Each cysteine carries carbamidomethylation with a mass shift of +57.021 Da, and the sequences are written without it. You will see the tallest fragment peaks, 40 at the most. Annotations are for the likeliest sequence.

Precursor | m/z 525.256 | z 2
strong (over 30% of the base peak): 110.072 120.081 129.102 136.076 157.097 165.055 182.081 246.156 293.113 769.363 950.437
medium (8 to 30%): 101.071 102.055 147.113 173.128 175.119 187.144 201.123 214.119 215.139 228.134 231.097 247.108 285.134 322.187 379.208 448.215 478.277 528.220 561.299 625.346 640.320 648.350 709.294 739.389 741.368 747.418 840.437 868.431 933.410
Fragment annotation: immonium E at 102.055; immonium H at 110.072; immonium F at 120.081; a2 at 129.102; immonium Y at 136.076; b2 at 157.097; y1 at 182.081; b3 at 228.134; int. HF at 285.134; y2-H2O at 293.113; int. AIH at 322.187; int. GAIH at 379.208; b5 at 478.277; int. HFNE at 528.220; b6 at 625.346; y5 at 709.294; b7 at 739.389; a8 at 840.437; b8 at 868.431; y8-NH3 at 933.410; y8 at 950.437
Assignment: VGAIHFNEY - firm
Modifications: none
Formula: C49H68N12O14
Calculated mass: 1048.4978 Da
Residues the ladder does not order: none

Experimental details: The sample was prepared from Nicotiana benthamiana. The digestion used trypsin. Where isotope peaks gave a fragment's charge, it was converted to its singly charged m/z.